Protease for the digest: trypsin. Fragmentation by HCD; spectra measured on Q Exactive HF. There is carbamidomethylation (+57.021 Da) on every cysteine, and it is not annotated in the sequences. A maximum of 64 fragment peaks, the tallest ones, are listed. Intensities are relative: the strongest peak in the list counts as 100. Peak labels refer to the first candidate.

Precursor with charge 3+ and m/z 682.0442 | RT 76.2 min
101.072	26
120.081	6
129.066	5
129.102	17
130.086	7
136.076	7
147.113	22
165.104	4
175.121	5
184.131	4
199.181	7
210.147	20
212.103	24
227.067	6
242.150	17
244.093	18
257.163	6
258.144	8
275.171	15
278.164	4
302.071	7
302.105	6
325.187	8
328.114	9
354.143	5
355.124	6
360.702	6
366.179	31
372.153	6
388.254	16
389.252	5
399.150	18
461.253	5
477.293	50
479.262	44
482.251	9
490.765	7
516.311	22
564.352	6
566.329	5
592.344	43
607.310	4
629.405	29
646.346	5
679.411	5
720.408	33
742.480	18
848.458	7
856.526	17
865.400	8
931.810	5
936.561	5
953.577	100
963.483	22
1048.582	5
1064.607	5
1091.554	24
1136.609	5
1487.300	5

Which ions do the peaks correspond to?
101.072  Imm-Q
129.102  y1-H2O+
130.086  y1-NH3+
147.113  y1+
212.103  int. PN
242.150  int. IQ
244.093  int. QD
257.163  y2-H2O+
258.144  y2-NH3+
275.171  y2+
325.187  int. PNL
360.702  b6++
366.179  b3+
372.153  int. QQD
388.254  y3+
461.253  b4-H2O+
477.293  y8++
479.262  b4+
482.251  b8++
516.311  y4+
564.352  a5+
566.329  int. PNLLQ
592.344  b5+
629.405  y5+
679.411  int. PNLLQI
720.408  b6+
742.480  y6+
848.458  b7+
856.526  y7+
936.561  y8-NH3+
953.577  y8+
963.483  b8+
1064.607  y9-NH3+
1091.554  b9+

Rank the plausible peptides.
- IDHLIQQDQPNLLQIQK (0.99)

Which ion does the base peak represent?
That's y8+ at m/z 953.577, in other words the last 8 residues (PNLLQIQK), charge 1+.

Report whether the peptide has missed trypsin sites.
Missed cleavages: none.

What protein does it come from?
Cyclic nucleotide-binding protein (BSQ49_09200, A0A3Q8CA02, Liquorilactobacillus hordei), residues 205 to 221.

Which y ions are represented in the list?
y1, y2, y3, y4, y5, y6, y7 and y8.